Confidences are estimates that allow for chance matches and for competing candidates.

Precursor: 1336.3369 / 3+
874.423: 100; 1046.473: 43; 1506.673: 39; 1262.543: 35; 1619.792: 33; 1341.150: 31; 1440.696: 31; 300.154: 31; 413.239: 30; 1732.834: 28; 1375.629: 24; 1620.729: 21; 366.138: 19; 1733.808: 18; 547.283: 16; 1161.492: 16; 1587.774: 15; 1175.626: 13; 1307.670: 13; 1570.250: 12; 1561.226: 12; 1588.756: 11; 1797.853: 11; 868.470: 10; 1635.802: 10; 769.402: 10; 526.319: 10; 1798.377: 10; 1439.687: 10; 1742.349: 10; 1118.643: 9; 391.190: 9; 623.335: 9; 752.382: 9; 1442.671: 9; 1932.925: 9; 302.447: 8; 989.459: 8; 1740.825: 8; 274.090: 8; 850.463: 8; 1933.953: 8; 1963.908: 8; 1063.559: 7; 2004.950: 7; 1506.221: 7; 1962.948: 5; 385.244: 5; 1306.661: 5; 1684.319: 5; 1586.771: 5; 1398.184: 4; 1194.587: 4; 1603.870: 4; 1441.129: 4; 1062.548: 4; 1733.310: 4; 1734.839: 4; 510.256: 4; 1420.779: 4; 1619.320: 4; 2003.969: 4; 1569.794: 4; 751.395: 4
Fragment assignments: 874.423 y8 | 1046.473 y10 | 1506.673 y14 | 1262.543 y12 | 1619.792 y30++ | 300.154 b3 | 413.239 b4 | 1732.834 y16 | 1375.629 y13 | 547.283 y5 | 1161.492 y11 | 1307.670 b12-H2O | 1570.250 y29++ | 1561.226 y29-H2O++ | 1797.853 y33++ | 868.470 b8 | 769.402 b7 | 526.319 b5 | 391.190 y3 | 623.335 b6-NH3 | 752.382 b7-NH3 | 1932.925 y18 | 989.459 y9 | 850.463 b8-H2O | 1506.221 y28++ | 385.244 a4 | 1684.319 y31++ | 1398.184 y26++ | 1194.587 b11-H2O | 1734.839 b16-NH3 | 2003.969 b18 | 751.395 b7-H2O
Interpretation: GIEILNQ[Deamidated]VQESLPELSN[Deamidated]HASILIMLTDGDPTEGVTDR
Confidence: favoured
Other possibilities: GIEILN[Deamidated]QVQESLPELSN[Deamidated]HASILIMLTDGDPTEGVTDR (outside chance)
The site of the modification is ambiguous.
Source protein: Inter-alpha-trypsin inhibitor heavy chain H1 (ITIH1, P19827)
Protein's organism: Homo sapiens

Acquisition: The sample analysed here came from Homo sapiens. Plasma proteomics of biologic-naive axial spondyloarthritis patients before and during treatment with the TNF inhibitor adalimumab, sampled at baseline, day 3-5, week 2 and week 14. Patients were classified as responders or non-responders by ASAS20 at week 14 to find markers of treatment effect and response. The protein sample was treated with trypsin for digestion. These spectra were measured on Q Exactive HF.